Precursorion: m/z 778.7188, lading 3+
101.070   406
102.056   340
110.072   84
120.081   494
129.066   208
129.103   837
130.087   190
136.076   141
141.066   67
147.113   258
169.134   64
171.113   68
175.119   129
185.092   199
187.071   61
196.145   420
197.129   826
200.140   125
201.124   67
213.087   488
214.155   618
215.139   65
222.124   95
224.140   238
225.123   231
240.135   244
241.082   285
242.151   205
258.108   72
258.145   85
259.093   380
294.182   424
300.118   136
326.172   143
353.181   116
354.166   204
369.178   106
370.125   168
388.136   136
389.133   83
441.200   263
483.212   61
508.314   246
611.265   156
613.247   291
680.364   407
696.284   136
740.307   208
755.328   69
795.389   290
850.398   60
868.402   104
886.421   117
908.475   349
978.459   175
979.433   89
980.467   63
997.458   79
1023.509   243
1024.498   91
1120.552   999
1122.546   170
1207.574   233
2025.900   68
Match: QLEEEEKQLSPDLDGDTLFK 0.99
Mods: none
Molecular formula: C101H160N24O39
Calculated monoisotopic mass: 2333.1275 Da
Intensity explained: 81%
Bonds covered: 10 of 19
Source protein: Nucleic acid-binding protein (FUT82_13300, A0A0B7GRU6)
Location: 161-180
Neutral mass: 2333.135 Da
Explained peaks:
y10	1120.552
y1-H2O	129.103
int(TL-H2O)	197.129
a2	214.155
immonium F	120.081
int(PD)	213.087
y2	294.182
y6	680.364
a1	101.070
int(EE)	259.093
y8	908.475
immonium E	102.056
int(PDLDGD)	613.247
y7	795.389
int(EE-H2O)	241.082
int(PDLD)	441.200
y1	147.113
y4	508.314
int(EK-H2O)	240.135
y9	1023.509
b2-H2O	224.140
b2-NH3	225.123
b6-H2O	740.307
b2	242.151
b3-NH3	354.166
int(SP)	185.092
y1-NH3	130.087
int(EEE-H2O)	370.125
b5-H2O	611.265
int(PDL)	326.172
int(EEE)	388.136
int(SPD)	300.118
b7	886.421
b3-H2O	353.181
b7-H2O	868.402
int(EK)	258.145
int(DGDT)	389.133
b8-NH3	997.458
int(LS)	201.124
int(TL)	215.139
b4-NH3	483.212

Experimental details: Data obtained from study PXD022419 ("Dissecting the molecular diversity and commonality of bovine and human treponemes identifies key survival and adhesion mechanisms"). Sample conditions: material: cell pellet. Protease used: trypsin. The spectra were recorded on Q Exactive.